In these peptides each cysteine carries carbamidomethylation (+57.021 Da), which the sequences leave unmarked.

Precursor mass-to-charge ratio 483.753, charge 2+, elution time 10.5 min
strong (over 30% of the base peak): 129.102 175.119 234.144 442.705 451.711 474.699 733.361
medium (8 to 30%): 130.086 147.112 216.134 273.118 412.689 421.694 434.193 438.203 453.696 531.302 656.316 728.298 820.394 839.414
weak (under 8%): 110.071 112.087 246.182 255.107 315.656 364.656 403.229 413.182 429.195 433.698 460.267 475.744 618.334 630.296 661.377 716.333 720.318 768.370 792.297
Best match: RGFVASDSK
Probability correct: 0.99
Modifications: none
Chemical formula: C41H67N13O14
Calculated monoisotopic mass: 965.4930 Da
Share of listed intensity explained: 38%
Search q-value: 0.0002
Precursor neutral mass: 965.491 Da
Peak labels: {"147.112": "y1 +K", "234.144": "y2 +S", "460.267": "b4", "531.302": "b5 +A", "618.334": "b6 +S", "733.361": "b7 +D", "820.394": "b8 +S", "129.102": "y1-H2O", "130.086": "y1-NH3", "216.134": "y2-H2O", "716.333": "b7-NH3", "112.087": "imm. R-NH3"}

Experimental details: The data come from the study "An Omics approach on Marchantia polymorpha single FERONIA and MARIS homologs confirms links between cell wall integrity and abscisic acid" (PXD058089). The sample was obtained from Marchantia polymorpha. Sample conditions: run type: fraction series; material: thallus with rhizoids; pooled conditions: Tak-1, Tak-2, Mpfer-1, Mpmri-1; extract: strong cation exchange fractionation; fraction: SCX fraction 8. Protein digestion was performed with trypsin. Peptides were fragmented with HCD and the spectra were recorded on Q Exactive Plus.